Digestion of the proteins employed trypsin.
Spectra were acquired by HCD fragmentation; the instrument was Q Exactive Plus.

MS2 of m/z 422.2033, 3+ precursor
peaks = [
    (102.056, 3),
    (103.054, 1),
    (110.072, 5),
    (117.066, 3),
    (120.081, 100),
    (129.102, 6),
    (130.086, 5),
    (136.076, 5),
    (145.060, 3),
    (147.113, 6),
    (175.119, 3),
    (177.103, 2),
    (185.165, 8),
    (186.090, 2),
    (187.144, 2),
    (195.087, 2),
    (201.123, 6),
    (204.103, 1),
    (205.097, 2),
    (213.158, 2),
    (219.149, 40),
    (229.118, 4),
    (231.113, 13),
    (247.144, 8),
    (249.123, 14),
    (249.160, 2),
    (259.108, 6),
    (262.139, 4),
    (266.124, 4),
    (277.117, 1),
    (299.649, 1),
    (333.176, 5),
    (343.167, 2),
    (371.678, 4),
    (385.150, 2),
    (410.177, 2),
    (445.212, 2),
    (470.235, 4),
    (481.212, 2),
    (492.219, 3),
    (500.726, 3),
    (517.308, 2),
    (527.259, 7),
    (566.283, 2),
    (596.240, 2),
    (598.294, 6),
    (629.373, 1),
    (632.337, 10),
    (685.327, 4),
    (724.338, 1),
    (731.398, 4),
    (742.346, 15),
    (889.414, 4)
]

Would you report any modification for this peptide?
No, none.

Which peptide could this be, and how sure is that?
FVEFGSAGHADK
Confidence: secure

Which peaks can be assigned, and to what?
120.081 = Imm-F | 219.149 = a2 | 742.346 = y8 | 249.123 = internal-EF-CO | 247.144 = b2 | 527.259 = y5 | 259.108 = internal-EF-H2O | 201.123 = internal-VE-CO | 147.113 = y1 | 598.294 = y6 | 129.102 = y1-H2O | 333.176 = y3 | 130.086 = y1-NH3 | 110.072 = Imm-H | 371.678 = y8++ | 229.118 = internal-VE | 266.124 = internal-AGH | 685.327 = y7 | 470.235 = y4 | 262.139 = y2 | 889.414 = y9 | 117.066 = internal-GS-CO | 102.056 = Imm-E | 500.726 = y10-H2O++ | 145.060 = internal-GS | 343.167 = y7++ | 445.212 = y9++ | 205.097 = internal-FG | 195.087 = internal-GH | 177.103 = internal-FG-CO | 724.338 = y8-H2O | 277.117 = internal-EF | 299.649 = y6++